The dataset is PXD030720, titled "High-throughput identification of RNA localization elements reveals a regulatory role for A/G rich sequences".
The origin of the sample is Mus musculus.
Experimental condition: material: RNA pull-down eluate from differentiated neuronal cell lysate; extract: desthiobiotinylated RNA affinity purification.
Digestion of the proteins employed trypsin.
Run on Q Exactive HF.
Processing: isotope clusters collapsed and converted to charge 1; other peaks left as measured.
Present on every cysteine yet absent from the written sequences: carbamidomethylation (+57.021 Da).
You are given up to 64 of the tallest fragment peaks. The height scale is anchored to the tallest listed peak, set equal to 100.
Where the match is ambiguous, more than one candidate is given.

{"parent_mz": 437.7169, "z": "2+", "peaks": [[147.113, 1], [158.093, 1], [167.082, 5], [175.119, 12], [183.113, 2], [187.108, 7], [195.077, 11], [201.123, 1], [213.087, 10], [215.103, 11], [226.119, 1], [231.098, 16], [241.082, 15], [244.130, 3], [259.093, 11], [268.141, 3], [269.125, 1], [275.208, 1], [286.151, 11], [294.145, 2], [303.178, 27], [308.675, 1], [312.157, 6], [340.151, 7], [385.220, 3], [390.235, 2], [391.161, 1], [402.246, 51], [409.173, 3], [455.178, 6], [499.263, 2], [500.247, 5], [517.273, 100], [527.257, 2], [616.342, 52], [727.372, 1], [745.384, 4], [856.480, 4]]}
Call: EEVDVQR
Match probability: 99%
Other candidates: none in contention
Calculated monoisotopic mass: 873.4192 Da
Precursor mass error: +0.0 ppm
Explained intensity: 85%
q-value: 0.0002
Source protein: Histidine--tRNA ligase, cytoplasmic (Hars1, Q8C2D1)
Residues: 485-491
Species: Mus musculus
Order not shown by the fragments: none
Identified fragments: y1 (175.119), y2 (303.178), y3 (402.246), y4 (517.273), y5 (616.342), y5^2 (308.675), y6 (745.384), b2 (259.093), y1-NH3 (158.093), y2-NH3 (286.151), y3-NH3 (385.220), y4-H2O (499.263), y4-NH3 (500.247), y6-H2O (727.372), b2-H2O (241.082), b3-H2O (340.151), b4-H2O (455.178), a2 (231.098), VD-CO internal (187.108), VD internal (215.103)